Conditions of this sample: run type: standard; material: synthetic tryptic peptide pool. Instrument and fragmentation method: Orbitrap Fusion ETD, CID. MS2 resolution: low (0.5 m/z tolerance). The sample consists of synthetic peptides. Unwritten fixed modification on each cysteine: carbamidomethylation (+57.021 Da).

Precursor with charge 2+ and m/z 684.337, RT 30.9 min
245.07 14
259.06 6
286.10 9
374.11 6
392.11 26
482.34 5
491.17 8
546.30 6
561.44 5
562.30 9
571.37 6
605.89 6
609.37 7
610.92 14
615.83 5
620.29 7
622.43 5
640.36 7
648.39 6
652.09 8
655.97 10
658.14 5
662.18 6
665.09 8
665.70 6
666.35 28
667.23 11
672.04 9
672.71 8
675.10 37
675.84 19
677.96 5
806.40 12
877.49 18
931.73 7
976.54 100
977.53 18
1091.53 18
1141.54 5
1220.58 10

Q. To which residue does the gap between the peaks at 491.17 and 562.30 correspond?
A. The gap comes to 71.13. The residue that fits is alanine (A), residue mass 71.04.

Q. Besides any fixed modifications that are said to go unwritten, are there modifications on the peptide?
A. No, nothing to report.

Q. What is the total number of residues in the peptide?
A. Its length is 12 residues.

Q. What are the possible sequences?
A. LLLEHEAAVDEE
How sure: near certain

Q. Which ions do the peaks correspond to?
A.
m/z 976.54: b9
m/z 675.10: precursor-H2O++
m/z 392.11: y3
m/z 1091.53: b10
m/z 877.49: b8
m/z 977.53: b9 13C
m/z 610.92: b11++
m/z 806.40: b7
m/z 1220.58: b11
m/z 562.30: y5
m/z 491.17: y4
m/z 374.11: y3-H2O
m/z 571.37: y10++
m/z 546.30: b10++
m/z 259.06: y2-H2O
m/z 1141.54: y10

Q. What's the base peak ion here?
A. The peak at m/z 976.54 is assigned to b9, which represents the first 9 residues (LLLEHEAAV), charge 1+.

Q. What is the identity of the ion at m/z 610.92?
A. Assignment for m/z 610.92: b11++, i.e. the first 11 residues (LLLEHEAAVDE), charge 2+.

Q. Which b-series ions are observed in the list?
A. b7, b8, b9, b10 and b11.

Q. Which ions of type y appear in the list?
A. y3, y4, y5 and y10.